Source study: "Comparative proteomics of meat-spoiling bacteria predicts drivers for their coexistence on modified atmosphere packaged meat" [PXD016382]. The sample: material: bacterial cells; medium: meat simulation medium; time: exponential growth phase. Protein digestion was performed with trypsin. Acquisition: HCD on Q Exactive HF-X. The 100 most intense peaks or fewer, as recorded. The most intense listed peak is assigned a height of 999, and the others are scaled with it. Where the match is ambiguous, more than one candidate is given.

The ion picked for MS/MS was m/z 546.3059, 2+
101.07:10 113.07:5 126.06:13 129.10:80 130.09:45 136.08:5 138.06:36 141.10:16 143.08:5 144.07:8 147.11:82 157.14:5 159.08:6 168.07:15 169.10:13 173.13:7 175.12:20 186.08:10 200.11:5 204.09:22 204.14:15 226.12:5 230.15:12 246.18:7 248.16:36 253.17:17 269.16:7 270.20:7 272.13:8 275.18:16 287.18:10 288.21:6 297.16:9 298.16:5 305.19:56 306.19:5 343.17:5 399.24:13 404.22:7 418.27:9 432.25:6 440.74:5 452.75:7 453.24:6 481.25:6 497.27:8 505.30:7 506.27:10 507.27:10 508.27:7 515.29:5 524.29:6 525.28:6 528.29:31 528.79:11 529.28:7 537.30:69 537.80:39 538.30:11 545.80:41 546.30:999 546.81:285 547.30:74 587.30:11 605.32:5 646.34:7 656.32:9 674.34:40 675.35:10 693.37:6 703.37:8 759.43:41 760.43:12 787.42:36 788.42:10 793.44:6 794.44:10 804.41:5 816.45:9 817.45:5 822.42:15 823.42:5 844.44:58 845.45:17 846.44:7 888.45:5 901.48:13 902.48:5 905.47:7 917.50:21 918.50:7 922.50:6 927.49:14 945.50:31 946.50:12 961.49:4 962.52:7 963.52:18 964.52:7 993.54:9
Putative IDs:
* LREGMSIGTK: 0.99
PTMs: none | Chemical formula: C45H82N14O15S | Monoisotopic mass: 1090.5805 Da | Bond coverage: 7 of 9 | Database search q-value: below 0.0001 | Observed mass: 1090.597 Da | Residues whose order the peaks leave open: L1-R2, G4-M5
Identified fragments: 147.11 [y1] | 248.16 [y2] | 305.19 [y3] | 418.27 [y4] | 505.30 [y5] | 693.37 [y7] | 822.42 [y8] | 270.20 [b2] | 399.24 [b3] | 587.30 [b5] | 674.34 [b6] | 787.42 [b7] | 844.44 [b8] | 945.50 [b9] | 129.10 [y1-H2O] | 130.09 [y1-NH3] | 230.15 [y2-H2O] | 287.18 [y3-H2O] | 804.41 [y8-H2O] | 961.49 [y9-NH3] | 481.25 [y9-NH3++] | 253.17 [b2-NH3] | 656.32 [b6-H2O] | 927.49 [b9-H2O] | 759.43 [a7] | 816.45 [a8] | 917.50 [a9] | 537.30 [parent-H2O++] | 546.30 [parent++] | 159.08 [internal-GT] | 306.19 [y3 isotope] | 537.80 [parent-H2O++ isotope] | 538.30 [parent-H2O++ 2nd isotope] | 546.81 [parent++ isotope] | 675.35 [b6 isotope] | 760.43 [a7 isotope] | 788.42 [b7 isotope] | 817.45 [a8 isotope] | 823.42 [y8 isotope] | 845.45 [b8 isotope] | 846.44 [b8 2nd isotope] | 918.50 [a9 isotope] | 946.50 [b9 isotope]